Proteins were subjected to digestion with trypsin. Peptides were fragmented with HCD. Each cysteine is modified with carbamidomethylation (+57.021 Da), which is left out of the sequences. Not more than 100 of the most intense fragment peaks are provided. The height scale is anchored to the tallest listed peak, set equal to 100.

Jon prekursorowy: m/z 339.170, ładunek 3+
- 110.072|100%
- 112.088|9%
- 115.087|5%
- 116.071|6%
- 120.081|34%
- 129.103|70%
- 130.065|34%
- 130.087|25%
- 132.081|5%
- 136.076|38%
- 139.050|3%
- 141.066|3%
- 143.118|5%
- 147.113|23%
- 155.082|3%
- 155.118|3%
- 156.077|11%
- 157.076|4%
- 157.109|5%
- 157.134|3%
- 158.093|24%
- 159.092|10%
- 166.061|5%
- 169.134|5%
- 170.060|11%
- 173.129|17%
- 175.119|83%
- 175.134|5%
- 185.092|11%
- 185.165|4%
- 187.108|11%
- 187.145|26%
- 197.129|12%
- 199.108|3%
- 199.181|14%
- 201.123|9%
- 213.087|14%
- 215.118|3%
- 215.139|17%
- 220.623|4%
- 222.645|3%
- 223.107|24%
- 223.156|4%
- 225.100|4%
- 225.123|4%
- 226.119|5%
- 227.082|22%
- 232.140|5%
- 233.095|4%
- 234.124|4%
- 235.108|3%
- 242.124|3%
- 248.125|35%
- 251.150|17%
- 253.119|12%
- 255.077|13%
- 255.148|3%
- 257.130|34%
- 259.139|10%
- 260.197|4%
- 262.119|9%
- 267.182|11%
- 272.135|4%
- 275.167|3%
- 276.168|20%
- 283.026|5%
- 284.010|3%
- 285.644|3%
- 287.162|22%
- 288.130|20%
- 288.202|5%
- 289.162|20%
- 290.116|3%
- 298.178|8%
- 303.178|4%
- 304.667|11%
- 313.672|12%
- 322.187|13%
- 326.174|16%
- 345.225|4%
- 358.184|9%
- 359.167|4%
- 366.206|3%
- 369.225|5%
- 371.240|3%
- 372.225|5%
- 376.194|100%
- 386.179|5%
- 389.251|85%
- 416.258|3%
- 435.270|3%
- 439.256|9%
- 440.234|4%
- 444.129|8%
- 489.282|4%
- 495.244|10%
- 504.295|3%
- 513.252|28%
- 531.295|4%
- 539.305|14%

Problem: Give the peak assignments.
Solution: 110.072 (immonium H) | 112.088 (immonium R-NH3) | 157.109 (y1-H2O) | 158.093 (y1-NH3) | 175.119 (y1) | 213.087 (b2-CH4SO) | 232.140 (y2) | 248.125 (y5-H2O^2) | 257.130 (y5^2) | 272.135 (y3-NH3) | 289.162 (y3) | 304.667 (y6-H2O^2) | 313.672 (y6^2) | 326.174 (b3-CH4SO) | 358.184 (y4-H2O) | 359.167 (y4-NH3) | 376.194 (y4) | 439.256 (b4-CH4SO) | 495.244 (y5-H2O) | 513.252 (y5)

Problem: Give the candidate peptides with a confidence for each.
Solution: M(+15.99)ELLHSGGR
Probability correct: 0.99